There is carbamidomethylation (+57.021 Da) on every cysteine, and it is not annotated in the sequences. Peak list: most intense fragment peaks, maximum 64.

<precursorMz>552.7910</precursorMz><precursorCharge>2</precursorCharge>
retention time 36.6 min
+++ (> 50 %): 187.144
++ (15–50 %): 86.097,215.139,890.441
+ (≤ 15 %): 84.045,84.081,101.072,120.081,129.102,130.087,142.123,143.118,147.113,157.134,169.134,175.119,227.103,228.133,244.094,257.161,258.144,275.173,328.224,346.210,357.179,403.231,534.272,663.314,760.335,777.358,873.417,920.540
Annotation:
  84.045 Imm-E-H2O
  84.081 Imm-K-NH3
  86.097 Imm-L/I
  101.072 Imm-Q
  129.102 y1-H2O
  130.087 y1-NH3
  147.113 y1
  187.144 a2
  215.139 b2
  228.133 LN internal
  244.094 NE internal
  257.161 y2-H2O
  258.144 y2-NH3
  275.173 y2
  328.224 b3
  346.210 y3
  357.179 LNE internal
  403.231 y4
  534.272 y5
  663.314 y6
  760.335 y7-NH3
  777.358 y7
  873.417 y8-NH3
  890.441 y8
Top candidate: TILNEMGAQK (99%)
Theoretical neutral mass: 1103.5645 Da
Intensity explained: 94%
Bond coverage: 8 of 9
Protein match: Probable cell division protein WhiA (whiA, A0AAJ5VDP6)
Neutral mass: 1103.567 Da

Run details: The sample was obtained from Microbacterium sp. Sample conditions: strain: HG3. Cleaved with trypsin. Which instrument? Q Exactive HF.